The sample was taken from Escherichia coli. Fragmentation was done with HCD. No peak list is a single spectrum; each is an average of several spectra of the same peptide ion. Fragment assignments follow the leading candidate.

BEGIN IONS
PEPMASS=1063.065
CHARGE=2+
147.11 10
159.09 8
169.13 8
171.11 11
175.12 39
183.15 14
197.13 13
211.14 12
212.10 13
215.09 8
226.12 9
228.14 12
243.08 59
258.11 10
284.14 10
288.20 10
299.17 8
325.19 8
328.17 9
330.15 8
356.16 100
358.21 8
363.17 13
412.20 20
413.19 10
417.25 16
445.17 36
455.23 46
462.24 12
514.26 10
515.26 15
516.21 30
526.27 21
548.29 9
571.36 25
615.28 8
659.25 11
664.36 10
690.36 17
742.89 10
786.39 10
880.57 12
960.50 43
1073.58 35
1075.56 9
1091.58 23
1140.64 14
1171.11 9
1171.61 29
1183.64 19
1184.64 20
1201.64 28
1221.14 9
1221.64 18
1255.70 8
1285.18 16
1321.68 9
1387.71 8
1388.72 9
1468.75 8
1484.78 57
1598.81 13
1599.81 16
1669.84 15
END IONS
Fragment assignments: 175.12 is y1 +R; 417.25 is y3 +LE; 548.29 is y4 +M; 690.36 is y6 +AA; 960.50 is y9 +GNV; 1073.58 is y10 +L; 1201.64 is y11 +Q; 1387.71 is y12 +W; 1484.78 is y13 +P; 742.89 is y13(2+); 1598.81 is y14 +N; 1669.84 is y15 +A; 1183.64 is y11-H2O; 226.12 is b2-H2O; 299.17 is internal QLG; 412.20 is internal PWQ; 159.09 is immonium W; 1184.64 is y11-H2O+i; 1388.72 is y12+i; 1599.81 is y14+i
Interpretation: (+71.04)-TALVANPWQLGNVAAMLER (confidence 99%)
Calculated monoisotopic mass: 2124.1150 Da; Share of listed intensity explained: 35%; Bond coverage: 11 of 18; Source protein: DNA gyrase subunit A (gyrA, P0AES4); Position in protein: 408-426; Order not fixed by the main ion series: T1-V4, G11-V13, L17-E18